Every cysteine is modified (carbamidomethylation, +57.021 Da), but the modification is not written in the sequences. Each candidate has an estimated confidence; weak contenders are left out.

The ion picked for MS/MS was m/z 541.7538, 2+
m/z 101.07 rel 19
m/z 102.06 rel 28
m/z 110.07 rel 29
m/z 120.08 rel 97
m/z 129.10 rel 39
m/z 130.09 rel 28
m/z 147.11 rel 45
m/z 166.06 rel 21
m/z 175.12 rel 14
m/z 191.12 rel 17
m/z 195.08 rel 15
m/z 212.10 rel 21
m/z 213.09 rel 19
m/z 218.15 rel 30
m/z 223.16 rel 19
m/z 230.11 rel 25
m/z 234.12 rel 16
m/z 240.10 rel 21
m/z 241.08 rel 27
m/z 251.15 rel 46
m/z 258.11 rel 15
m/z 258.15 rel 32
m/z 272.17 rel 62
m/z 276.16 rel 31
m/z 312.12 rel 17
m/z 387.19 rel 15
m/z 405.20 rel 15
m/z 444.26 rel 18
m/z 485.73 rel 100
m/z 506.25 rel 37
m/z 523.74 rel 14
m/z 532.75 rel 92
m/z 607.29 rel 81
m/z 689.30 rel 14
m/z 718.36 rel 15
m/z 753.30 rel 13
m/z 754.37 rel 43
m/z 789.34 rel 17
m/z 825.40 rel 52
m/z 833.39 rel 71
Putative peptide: QEAFTTEEK
Probability: 0.99
Chemical formula: C46H71N11O19 | Calculated mass: 1081.4928 Da | Matched intensity: 58% | Bond coverage: 7 of 8 | Source protein: 2-oxoadipate dehydrogenase complex component E1 (DHTKD1, A0A8V0XQ19) | Measured neutral mass: 1081.493 Da | Residues whose order the peaks leave open: Q1-E2
Assignments: 147.11: y1 | 276.16: y2 | 405.20: y3 | 506.25: y4 | 607.29: y5 | 754.37: y6 | 825.40: y7 | 258.11: b2 | 129.10: y1-H2O | 130.09: y1-NH3 | 258.15: y2-H2O | 387.19: y3-H2O | 240.10: b2-H2O | 241.08: b2-NH3 | 312.12: b3-NH3 | 789.34: b7-H2O | 101.07: a1 | 230.11: a2 | 532.75: precursor-H2O++ | 102.06: immonium E | 120.08: immonium F

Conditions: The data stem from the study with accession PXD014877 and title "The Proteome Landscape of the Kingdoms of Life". Conditions of this sample: organism: Gallus gallus; fraction: high-pH fraction 7. Proteolytic enzyme: trypsin. Note that the data were acquired on Q Exactive with HCD fragmentation.